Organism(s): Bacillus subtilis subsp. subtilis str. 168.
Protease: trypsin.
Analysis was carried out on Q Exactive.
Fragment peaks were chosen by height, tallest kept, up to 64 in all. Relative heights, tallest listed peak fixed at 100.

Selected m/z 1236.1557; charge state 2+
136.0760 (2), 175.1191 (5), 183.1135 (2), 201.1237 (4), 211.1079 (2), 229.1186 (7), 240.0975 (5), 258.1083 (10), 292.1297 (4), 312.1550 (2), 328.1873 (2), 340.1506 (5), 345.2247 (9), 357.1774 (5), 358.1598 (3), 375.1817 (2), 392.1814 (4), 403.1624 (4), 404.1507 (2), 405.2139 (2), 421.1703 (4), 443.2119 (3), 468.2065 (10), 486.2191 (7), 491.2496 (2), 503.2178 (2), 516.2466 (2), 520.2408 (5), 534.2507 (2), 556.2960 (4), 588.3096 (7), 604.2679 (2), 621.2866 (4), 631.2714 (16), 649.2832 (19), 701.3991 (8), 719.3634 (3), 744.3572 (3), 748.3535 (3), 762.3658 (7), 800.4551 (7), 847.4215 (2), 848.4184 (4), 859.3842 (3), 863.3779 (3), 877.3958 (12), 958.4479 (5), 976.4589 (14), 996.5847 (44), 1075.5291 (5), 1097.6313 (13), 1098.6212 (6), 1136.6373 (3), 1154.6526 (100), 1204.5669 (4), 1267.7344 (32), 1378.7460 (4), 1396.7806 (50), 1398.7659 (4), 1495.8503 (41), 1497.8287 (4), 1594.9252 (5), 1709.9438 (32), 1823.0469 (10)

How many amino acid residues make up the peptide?
Residues: 22.

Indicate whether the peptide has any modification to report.
No, none to report.

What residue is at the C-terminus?
Arginine [R].

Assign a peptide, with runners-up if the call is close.
EVEQYIDVVEIGTPVVINEGLR
Assignment confidence: 99%
Next best: none found

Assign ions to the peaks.
175.1191 y1+; 345.2247 y3+; 588.3096 y5+; 701.3991 y6+; 800.4551 y7+; 996.5847 y9+; 1097.6313 y10+; 1154.6526 y11+; 1267.7344 y12+; 1396.7806 y13+; 1495.8503 y14+; 1594.9252 y15+; 1709.9438 y16+; 229.1186 b2+; 358.1598 b3+; 486.2191 b4+; 649.2832 b5+; 762.3658 b6+; 877.3958 b7+; 976.4589 b8+; 1075.5291 b9+; 1204.5669 b10+; 1136.6373 y11-H2O+; 211.1079 b2-H2O+; 340.1506 b3-H2O+; 468.2065 b4-H2O+; 631.2714 b5-H2O+; 744.3572 b6-H2O+; 859.3842 b7-H2O+; 958.4479 b8-H2O+; 201.1237 a2+; 621.2866 a5+; 240.0975 internal EQ-H2O; 258.1083 internal EQ; 292.1297 internal QY; 328.1873 internal IDV; 357.1774 internal VEQ; 392.1814 internal YID; 403.1624 internal EQY-H2O; 405.2139 internal QYI; 421.1703 internal EQY; 443.2119 internal DVVE; 491.2496 internal YIDV; 520.2408 internal VEQY; 136.0760 imm(Y)